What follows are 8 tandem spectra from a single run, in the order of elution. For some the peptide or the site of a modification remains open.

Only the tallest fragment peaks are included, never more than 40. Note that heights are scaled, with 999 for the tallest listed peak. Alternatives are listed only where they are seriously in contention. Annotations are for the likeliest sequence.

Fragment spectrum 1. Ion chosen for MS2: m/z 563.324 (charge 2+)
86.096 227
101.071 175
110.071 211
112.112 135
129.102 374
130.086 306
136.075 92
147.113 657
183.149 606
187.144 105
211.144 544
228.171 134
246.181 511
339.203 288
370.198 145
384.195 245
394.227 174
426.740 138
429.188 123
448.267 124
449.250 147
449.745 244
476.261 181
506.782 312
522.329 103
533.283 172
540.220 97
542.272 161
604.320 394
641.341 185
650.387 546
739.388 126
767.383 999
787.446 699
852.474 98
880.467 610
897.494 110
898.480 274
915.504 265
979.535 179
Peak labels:
* 147.113 = y1
* 246.181 = y2
* 522.329 = y4
* 650.387 = y6
* 787.446 = y7
* 394.227 = y7^2
* 915.504 = y8
* 211.144 = b2
* 339.203 = b3
* 476.261 = b4
* 533.283 = b5
* 604.320 = b6
* 767.383 = b7
* 384.195 = b7^2
* 880.467 = b8
* 979.535 = b9
* 129.102 = y1-H2O
* 130.086 = y1-NH3
* 228.171 = y2-H2O
* 898.480 = y8-NH3
* 449.745 = y8-NH3^2
* 112.112 = a1
* 183.149 = a2
* 448.267 = a4
* 739.388 = a7
* 852.474 = a8
* 429.188 = internal HGAY
* 86.096 = immonium L/I
* 101.071 = immonium Q
* 110.071 = immonium H
* 136.075 = immonium Y
Best candidate: [+26.0157]-LAQHGAYIVK 75%; alternatively something else 25%

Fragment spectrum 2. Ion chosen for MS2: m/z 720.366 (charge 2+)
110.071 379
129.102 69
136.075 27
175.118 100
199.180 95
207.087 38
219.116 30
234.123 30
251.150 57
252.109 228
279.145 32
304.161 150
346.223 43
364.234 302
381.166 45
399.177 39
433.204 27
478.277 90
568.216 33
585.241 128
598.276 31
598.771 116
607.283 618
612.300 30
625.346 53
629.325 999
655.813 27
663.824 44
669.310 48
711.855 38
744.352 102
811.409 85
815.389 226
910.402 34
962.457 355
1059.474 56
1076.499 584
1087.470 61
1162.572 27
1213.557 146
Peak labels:
* 175.118 = y1
* 304.161 = y2
* 433.204 = y3
* 629.325 = y5
* 744.352 = y6
* 815.389 = y7
* 962.457 = y8
* 1076.499 = y9
* 1213.557 = y10
* 607.283 = y10^2
* 663.824 = y11^2
* 364.234 = b3
* 478.277 = b4
* 625.346 = b5
* 811.409 = b7
* 612.300 = y5-NH3
* 1059.474 = y9-NH3
* 598.276 = y10-H2O^2
* 598.771 = y10-NH3^2
* 346.223 = b3-H2O
* 199.180 = a2
* 711.855 = prec-NH3^2
* 251.150 = internal IH
* 252.109 = internal HN
* 399.177 = internal HNF
* 110.071 = immonium H
Best candidate: IIHNFADPVEER 99%

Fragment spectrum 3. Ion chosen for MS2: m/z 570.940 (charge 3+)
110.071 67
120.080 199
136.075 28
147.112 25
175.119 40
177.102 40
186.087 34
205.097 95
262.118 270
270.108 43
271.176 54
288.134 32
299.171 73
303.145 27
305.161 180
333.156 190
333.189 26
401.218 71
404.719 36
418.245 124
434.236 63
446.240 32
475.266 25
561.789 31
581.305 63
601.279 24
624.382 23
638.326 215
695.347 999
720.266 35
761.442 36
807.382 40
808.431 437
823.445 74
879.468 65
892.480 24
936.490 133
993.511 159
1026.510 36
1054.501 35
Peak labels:
* 147.112 = y1
* 624.382 = y5
* 761.442 = y6
* 892.480 = y7
* 807.382 = y14^2
* 270.108 = b3
* 720.266 = b7
* 110.071 = immonium H
* 120.080 = immonium F
Best candidate: PGDMGFDVMHINIHK 90%

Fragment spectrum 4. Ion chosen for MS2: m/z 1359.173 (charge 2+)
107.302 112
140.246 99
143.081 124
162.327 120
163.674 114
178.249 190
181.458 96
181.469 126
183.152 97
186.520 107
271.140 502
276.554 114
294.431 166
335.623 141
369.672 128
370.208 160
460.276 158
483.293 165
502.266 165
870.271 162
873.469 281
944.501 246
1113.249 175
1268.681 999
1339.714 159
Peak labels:
* 460.276 = y4
* 873.469 = y8
* 944.501 = y9
* 1268.681 = y12
* 1339.714 = y13
* 143.081 = b2
* 271.140 = b3
* 370.208 = b4
* 483.293 = b5
Best candidate: AAQVLNPGTM[+15.9949]ESYAPQVAAAQE[+14.0157]ALEK 20%; alternatively AAQVLNP[+15.9949]GTMESYAPQVAAAQE[+14.0157]ALEK 15%; alternatively something else 65%

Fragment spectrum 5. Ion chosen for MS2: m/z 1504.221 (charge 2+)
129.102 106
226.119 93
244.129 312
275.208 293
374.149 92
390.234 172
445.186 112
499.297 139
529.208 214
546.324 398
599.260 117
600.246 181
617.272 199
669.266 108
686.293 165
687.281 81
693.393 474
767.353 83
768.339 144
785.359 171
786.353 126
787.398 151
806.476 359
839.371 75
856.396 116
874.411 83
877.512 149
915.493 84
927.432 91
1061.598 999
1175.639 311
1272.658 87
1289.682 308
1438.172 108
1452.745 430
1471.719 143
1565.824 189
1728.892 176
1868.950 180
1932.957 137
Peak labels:
* 275.208 = y2
* 390.234 = y3
* 546.324 = y5
* 693.393 = y6
* 806.476 = y7
* 877.512 = y8
* 1061.598 = y10
* 1175.639 = y11
* 1289.682 = y12
* 1452.745 = y13
* 1565.824 = y14
* 1728.892 = y15
* 1932.957 = y17
* 244.129 = b3
* 617.272 = b7
* 874.411 = b10
* 129.102 = y1-H2O
* 1272.658 = y12-NH3
* 1868.950 = y17-CH4SO
* 226.119 = b3-H2O
* 529.208 = b6-NH3
* 599.260 = b7-H2O
* 600.246 = b7-NH3
* 686.293 = b8-H2O
* 687.281 = b8-NH3
* 785.359 = b9-H2O
* 856.396 = b10-H2O
* 927.432 = b11-H2O
* 1471.719 = prec-CH4SO^2
* 374.149 = internal AMGN
Best candidate: TAAMGNASVAAEGM[+15.9949]YLYNNPSALFGVDKK as its M+1 isotope 99%

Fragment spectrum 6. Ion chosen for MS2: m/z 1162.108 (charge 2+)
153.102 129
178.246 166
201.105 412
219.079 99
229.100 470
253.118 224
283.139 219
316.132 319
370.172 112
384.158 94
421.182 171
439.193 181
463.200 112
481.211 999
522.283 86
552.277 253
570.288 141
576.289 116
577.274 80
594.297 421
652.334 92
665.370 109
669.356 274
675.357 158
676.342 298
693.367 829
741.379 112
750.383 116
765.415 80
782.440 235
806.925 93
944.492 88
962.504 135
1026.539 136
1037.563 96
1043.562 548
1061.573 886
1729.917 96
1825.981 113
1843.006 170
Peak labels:
* 253.118 = y2
* 384.158 = y3
* 481.211 = y4
* 594.297 = b5
* 693.367 = b6
* 962.504 = b9
* 1061.573 = b10
* 1729.917 = b17
* 1843.006 = b18
* 463.200 = y4-H2O
* 576.289 = b5-H2O
* 577.274 = b5-NH3
* 675.357 = b6-H2O
* 676.342 = b6-NH3
* 944.492 = b9-H2O
* 1043.562 = b10-H2O
* 750.383 = b15-H2O^2
* 1825.981 = b18-NH3
* 665.370 = a6
* 201.105 = internal PM-CO
* 219.079 = internal MS
* 229.100 = internal PM
* 283.139 = internal PAN
* 316.132 = internal PMS
* 370.172 = internal PANS
Best candidate: QLHSQVPATVPANSSVILPMSF 70%; alternatively something else 30%

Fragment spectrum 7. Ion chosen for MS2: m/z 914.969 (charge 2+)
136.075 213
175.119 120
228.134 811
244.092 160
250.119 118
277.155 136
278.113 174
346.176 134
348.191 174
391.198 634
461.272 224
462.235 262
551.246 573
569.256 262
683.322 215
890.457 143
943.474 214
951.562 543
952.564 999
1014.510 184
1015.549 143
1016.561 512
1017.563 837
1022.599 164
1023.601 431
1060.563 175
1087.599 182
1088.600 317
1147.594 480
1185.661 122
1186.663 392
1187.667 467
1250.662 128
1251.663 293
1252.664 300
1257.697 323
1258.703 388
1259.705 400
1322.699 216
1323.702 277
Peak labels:
* 461.272 = y4
* 890.457 = y8
* 1060.563 = y10
* 1147.594 = y11
* 569.256 = b5
* 551.246 = b5-H2O
Best candidate: [-18.0106]-ELDQTISGLNTDVSNLK 40%; alternatively something else 60%

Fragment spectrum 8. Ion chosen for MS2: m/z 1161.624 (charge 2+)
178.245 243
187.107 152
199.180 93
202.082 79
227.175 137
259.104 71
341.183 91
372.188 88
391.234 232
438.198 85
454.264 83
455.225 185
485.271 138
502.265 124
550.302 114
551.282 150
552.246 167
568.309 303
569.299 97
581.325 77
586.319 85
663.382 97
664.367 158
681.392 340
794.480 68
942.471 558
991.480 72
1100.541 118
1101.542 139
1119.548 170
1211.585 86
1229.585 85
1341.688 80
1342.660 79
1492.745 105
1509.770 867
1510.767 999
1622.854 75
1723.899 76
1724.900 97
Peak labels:
* 391.234 = y3
* 942.471 = y7
* 1100.541 = y9
* 1341.688 = y11
* 1509.770 = y13
* 1622.854 = y14
* 1723.899 = y15
* 227.175 = b2
* 485.271 = b5
* 502.265 = y4-NH3
* 1492.745 = y13-NH3
* 581.325 = b6-NH3
* 681.392 = b7-H2O
* 794.480 = b8-H2O
* 199.180 = a2
* 202.082 = internal NS
* 259.104 = internal NSG
* 372.188 = internal INSG
* 552.246 = internal PYYQ
* 568.309 = internal PALQGT
* 1101.542 = y9 isotope
* 1510.767 = y13 isotope
* 1724.900 = y15 isotope
Best candidate: IINSGLTIPALQGTPYYQPFK as its M+1 isotope 55%; alternatively IINSGLTIPALQ[+0.9840]GTPYYQPFK 30%

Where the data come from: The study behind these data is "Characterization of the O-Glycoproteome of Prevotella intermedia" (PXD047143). The sample material stems from Prevotella intermedia ATCC 25611 = DSM 20706. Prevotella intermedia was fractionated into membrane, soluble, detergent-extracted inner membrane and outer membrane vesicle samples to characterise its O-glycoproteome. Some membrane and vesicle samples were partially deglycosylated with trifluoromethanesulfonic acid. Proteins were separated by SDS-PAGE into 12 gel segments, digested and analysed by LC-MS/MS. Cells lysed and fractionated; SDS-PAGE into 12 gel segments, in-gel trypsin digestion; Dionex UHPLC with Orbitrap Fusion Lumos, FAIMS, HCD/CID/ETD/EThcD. Sample details: strain: ATCC 25611. Proteolytic enzyme: trypsin. The data come from Orbitrap Fusion Lumos.